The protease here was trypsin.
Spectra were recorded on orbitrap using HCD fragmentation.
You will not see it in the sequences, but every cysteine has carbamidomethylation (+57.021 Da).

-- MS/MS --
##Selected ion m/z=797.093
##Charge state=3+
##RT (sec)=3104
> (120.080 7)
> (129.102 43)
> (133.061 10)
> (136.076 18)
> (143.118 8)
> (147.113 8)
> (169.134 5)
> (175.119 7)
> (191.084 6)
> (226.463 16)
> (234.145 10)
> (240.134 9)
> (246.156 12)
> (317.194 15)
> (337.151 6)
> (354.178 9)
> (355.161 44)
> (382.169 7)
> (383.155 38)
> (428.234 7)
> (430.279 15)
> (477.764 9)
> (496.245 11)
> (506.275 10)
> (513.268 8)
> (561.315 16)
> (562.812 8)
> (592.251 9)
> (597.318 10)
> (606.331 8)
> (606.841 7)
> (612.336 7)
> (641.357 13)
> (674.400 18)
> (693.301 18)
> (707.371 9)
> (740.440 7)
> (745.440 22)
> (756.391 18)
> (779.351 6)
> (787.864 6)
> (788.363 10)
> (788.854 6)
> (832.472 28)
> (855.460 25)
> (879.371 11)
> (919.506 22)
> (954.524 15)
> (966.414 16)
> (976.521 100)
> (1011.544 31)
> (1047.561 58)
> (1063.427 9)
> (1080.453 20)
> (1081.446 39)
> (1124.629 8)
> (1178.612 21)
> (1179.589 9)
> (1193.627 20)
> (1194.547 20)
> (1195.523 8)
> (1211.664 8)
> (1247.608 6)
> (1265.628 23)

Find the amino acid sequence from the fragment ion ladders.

Given a precursor m/z of 797.093 and a charge of 3+, the neutral mass equals 2388.257 Da.

y series, C-terminal residue first, counted from water plus a proton (19.018):
y1 175.119: +156.101 = R
y2 246.156: +71.037 = A
y3 317.194: +71.038 = A
y4 430.279: +113.085 = L/I
y5 561.315: +131.036 = M
y6 674.400: +113.085 = L/I
y7 745.440: +71.040 = A
y8 832.472: +87.032 = S
y9 919.506: +87.034 = S
y10 976.521: +57.015 = G
y11 1047.561: +71.040 = A
y12 1178.612: +131.051 = M
y13 1265.628: +87.016 = S
From the end of the y ladder to the whole peptide (MH+): 1123.64 = a gap (residues unknown)

Reading from the N-terminal end, the b series starts at a proton (1.007):
b(n) 756.391: +755.384 = a gap (residues unknown)
b(n) 855.460: +99.069 = V
b(n) 954.524: +99.064 = V
b(n) 1011.544: +57.020 = G
b(n) 1124.629: +113.085 = L/I
b(n) 1211.664: +87.035 = S

What the steps support is {755.384}VVGLSMAGSSALMLAAR; they leave the rest open. Leu and Ile weigh the same, so both are written L.

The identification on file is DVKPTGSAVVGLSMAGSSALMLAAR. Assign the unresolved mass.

DVKPTGSA accounts for the 755.384 gap (calc. 755.381).
Its calculated mass is 2388.251 Da, and the precursor gives 2388.257.

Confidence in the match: 0.99
Peak annotations: 175.119 (y1), 246.156 (y2), 317.194 (y3), 428.234 (b9(2+)), 430.279 (y4), 477.764 (b10(2+)), 506.275 (b11(2+)), 513.268 (int(PTGSAV)), 561.315 (y5), 562.812 (b12(2+)), 606.331 (b13(2+)), 674.400 (y6), 707.371 (b15(2+)), 745.440 (y7), 756.391 (b8), 832.472 (y8), 855.460 (b9), 919.506 (y9), 954.524 (b10), 976.521 (y10), 1011.544 (b11), 1047.561 (y11), 1124.629 (b12), 1178.612 (y12), 1211.664 (b13), 1247.608 (y13-18), 1265.628 (y13)